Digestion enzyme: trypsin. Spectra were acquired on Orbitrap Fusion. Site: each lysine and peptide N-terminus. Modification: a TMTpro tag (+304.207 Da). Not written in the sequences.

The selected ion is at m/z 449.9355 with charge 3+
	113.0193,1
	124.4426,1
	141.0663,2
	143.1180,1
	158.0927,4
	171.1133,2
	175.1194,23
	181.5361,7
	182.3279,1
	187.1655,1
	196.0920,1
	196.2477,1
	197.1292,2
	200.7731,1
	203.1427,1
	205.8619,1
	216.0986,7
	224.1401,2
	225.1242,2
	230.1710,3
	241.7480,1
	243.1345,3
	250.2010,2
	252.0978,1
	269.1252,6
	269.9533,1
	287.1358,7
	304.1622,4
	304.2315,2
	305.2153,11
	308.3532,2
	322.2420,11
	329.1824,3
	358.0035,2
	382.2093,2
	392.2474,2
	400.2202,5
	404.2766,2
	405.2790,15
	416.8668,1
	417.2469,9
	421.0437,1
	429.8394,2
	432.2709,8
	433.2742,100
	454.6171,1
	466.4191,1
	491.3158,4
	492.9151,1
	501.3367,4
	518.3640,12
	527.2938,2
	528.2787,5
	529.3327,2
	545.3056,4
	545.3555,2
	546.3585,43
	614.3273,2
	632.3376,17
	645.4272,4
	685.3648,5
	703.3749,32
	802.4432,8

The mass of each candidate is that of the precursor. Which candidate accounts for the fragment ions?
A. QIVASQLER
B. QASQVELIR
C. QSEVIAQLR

(A)
Matched b and y ions by option: 10 for A, 2 for B and 2 for C.

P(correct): 0.99
Explained peaks: y1 175.1194; y2 304.1622; y3 417.2469; y4 545.3056; y5 632.3376; y6 703.3749; y7 802.4432; b1 433.2742; b2 546.3585; b3 645.4272; y1-NH3 158.0927; y2-NH3 287.1358; y3-NH3 400.2202; y4-H2O 527.2938; y4-NH3 528.2787; y5-H2O 614.3273; y6-H2O 685.3648; b2-NH3 529.3327; a1 405.2790; a2 518.3640; int(VA-CO) 143.1180; int(VA) 171.1133; int(SQ) 216.0986; int(LE-H2O) 225.1242; int(LE) 243.1345; int(SQL) 329.1824; tag ion 305.2153